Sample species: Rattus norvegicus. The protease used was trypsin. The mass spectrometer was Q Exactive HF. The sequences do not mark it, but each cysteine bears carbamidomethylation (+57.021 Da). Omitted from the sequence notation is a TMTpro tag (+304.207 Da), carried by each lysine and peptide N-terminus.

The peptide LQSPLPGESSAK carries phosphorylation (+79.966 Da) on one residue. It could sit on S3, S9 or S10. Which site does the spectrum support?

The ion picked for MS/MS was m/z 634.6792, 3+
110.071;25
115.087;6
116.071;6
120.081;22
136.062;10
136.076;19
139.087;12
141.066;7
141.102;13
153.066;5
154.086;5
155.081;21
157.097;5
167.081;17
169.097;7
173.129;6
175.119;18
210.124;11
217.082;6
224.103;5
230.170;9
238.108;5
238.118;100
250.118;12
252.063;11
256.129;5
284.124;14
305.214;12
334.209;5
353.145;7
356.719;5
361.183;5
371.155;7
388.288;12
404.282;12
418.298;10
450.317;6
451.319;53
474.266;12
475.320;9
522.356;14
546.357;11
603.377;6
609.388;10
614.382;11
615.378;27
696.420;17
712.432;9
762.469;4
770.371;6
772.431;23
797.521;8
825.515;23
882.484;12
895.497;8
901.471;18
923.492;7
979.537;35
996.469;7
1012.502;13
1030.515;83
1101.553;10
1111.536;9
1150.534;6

The observation of y_4+ at 696.420, y_6+ at 882.484 and y_7+ at 979.537 is consistent with S3 and inconsistent with S9. S3 fits y_4+ at 696.420, y_6+ at 882.484 and y_7+ at 979.537; the alternative, S10, fails to. The modification is placed on S3, which gives LQS(ph)PLPGESSAK.

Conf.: 99%
Peaks accounted for:
* 284.124 = int PGE
* 305.214 = whole tag
* 371.155 = int PGES
* 418.298 = b_1+
* 451.319 = y_1+
* 522.356 = y_2+
* 546.357 = b_2+
* 609.388 = y_3+
* 615.378 = b_3-H3PO4+
* 696.420 = y_4+
* 712.432 = b_4-H3PO4+
* 825.515 = b_5-H3PO4+
* 882.484 = y_6+
* 895.497 = a_5+
* 923.492 = b_5+
* 979.537 = y_7+